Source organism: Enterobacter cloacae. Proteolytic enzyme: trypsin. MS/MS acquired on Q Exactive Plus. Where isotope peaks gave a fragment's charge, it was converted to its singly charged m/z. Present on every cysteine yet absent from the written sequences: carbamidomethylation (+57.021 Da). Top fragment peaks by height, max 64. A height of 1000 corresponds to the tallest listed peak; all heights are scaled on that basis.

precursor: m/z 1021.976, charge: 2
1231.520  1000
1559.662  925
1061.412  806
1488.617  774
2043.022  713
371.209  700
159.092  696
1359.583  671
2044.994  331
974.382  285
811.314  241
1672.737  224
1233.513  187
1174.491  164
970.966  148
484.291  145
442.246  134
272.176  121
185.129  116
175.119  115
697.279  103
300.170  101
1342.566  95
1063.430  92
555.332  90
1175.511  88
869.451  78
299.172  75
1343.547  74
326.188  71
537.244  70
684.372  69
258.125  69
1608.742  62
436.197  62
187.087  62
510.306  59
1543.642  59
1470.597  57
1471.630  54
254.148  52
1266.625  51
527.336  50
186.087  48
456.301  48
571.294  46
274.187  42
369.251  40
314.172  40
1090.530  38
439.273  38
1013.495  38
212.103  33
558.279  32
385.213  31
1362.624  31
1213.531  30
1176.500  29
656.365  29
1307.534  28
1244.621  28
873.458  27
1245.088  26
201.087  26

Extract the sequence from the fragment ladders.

From precursor m/z 1021.976 and charge 2+, the neutral mass comes to 2041.937 Da.

The y ions, taken from the C-terminus, build up from water plus a proton (19.018):
y1 175.119: +156.101 = R
y3 436.197: +261.078 = a gap consistent with C(+57.02) + T, or M(+15.99) + N
y4 537.244: +101.047 = T
y5 697.279: +160.035 = C(+57.02)
y6 811.314: +114.035 = N
y7 974.382: +163.068 = Y
y8 1061.412: +87.030 = S
y9 1174.491: +113.079 = L/I
y10 1231.520: +57.029 = G
y11 1359.583: +128.063 = Q
y12 1488.617: +129.034 = E
y13 1559.662: +71.045 = A
y14 1672.737: +113.075 = L/I
From the end of the y ladder to the whole peptide (MH+): 370.21 = a gap of unknown composition

For the b series, read from the N-terminus and start from a proton (1.007):
b2 185.129: +184.122 = a gap consistent with A + L/I
b3 371.209: +186.080 = W
b4 484.291: +113.082 = L/I
b5 555.332: +71.041 = A
b6 684.372: +129.040 = E
b8 869.451: +185.079 = a gap consistent with A + N, or G + Q

Putting the steps together: [gap 184.122]WLAEQGLSYNCT[gap 261.078]R. This is not a full sequence. I and L are not distinguished.

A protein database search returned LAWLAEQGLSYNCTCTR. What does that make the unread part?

184.122 Da is LA, whose residues add up to 184.121.
261.078 Da is C[Carbamidomethyl]T, whose residues add up to 261.078.
Calculated mass 2041.935 Da; observed 2041.937 Da.

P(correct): 99%
Assignments:
mz,ion
159.092,imm(W)
175.119,y1+
185.129,b2+
186.087,int(QG)
201.087,int(AE)
258.125,int(AW)
272.176,int(WL-CO)
299.172,int(QGL)
300.170,int(WL)
314.172,int(LAE)
371.209,b3+
436.197,y3+
442.246,int(AWLA)
484.291,b4+
527.336,a5+
537.244,y4+
555.332,b5+
684.372,b6+
697.279,y5+
811.314,y6+
869.451,b8+
974.382,y7+
1061.412,y8+
1174.491,y9+
1231.520,y10+
1342.566,y11-NH3+
1359.583,y11+
1470.597,y12-H2O+
1488.617,y12+
1559.662,y13+
1672.737,y14+